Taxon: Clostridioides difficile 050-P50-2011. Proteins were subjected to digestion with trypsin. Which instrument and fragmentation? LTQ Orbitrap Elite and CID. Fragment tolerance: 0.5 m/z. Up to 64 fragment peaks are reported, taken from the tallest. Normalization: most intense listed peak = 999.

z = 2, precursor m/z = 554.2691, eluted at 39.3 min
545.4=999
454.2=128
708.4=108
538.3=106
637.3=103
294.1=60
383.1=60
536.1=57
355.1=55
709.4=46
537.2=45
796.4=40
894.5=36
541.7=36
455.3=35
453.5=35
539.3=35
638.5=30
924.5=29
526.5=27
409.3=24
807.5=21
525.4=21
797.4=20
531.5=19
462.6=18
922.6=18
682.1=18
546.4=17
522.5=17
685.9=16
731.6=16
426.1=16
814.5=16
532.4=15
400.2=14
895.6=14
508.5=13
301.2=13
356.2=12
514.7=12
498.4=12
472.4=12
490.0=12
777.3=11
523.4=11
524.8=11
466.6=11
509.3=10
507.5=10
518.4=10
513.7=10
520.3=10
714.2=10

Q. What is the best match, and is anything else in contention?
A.
#1 QGDVAVEDFK - 99%

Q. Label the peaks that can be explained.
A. y2 at 294.1, y3 at 409.3, y4 at 538.3, y5 at 637.3, y6 at 708.4, y7 at 807.5, b4-NH3 at 383.1, b5-NH3 at 454.2, b8-H2O at 796.4, p-H2O^2 at 545.4, b5-NH3 iso1 at 455.3, y4 iso1 at 539.3, y5 iso1 at 638.5, y6 iso1 at 709.4

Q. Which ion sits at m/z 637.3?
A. Identity of m/z 637.3: y5 - the last 5 residues (VEDFK), charge 1+.

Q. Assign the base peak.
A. m/z 545.4 is p-H2O^2: the whole peptide after loss of water.

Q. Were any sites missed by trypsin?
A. None were missed.

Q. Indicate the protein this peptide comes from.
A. Glutamate--tRNA ligase (gltX, Q18CD6), residues 263 to 272.